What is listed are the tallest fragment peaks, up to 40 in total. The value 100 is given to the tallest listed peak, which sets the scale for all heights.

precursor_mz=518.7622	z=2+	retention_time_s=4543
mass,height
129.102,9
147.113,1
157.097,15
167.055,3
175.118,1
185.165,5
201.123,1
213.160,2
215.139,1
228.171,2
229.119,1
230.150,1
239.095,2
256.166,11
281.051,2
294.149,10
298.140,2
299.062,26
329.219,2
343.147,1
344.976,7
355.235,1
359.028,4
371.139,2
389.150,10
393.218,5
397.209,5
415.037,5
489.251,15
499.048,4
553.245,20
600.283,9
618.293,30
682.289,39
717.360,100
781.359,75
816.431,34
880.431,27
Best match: (+43.01)-LVVEC(+57.02)VM(+15.99)K - high, 85%
Chemical formula: C43H77N11O14S2
Calculated monoisotopic mass: 1035.5093 Da
Precursor error: +0.5 ppm
Organism: Homo sapiens
Observed mass: 1035.510 Da
Order taken from the database: none
Annotated peaks:
y1	147.11
y2	294.15
y3	393.22
y4	553.25
y5	682.29
y6	781.36
y7	880.43
b1	157.10
b2	256.17
b3	355.24
y2-CH4SO	230.15
y3-CH4SO	329.22
y4-CH4SO	489.25
y5-CH4SO	618.29
y6-CH4SO	717.36
y7-CH4SO	816.43
a1	129.10
a2	228.17
internal VE-CO	201.12
internal VE	229.12
internal VEC(+57.02)-H2O	371.14
internal VEC(+57.02)	389.15

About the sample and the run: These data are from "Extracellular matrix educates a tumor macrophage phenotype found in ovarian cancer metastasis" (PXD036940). Sample source (organism): Homo sapiens. Conditions of this sample: clinical group: ovarian cancer metastasis; extract: ECM enrichment, urea solubilization, trypsin digest. Enzymatic digestion was performed using trypsin. MS instrument: Q Exactive.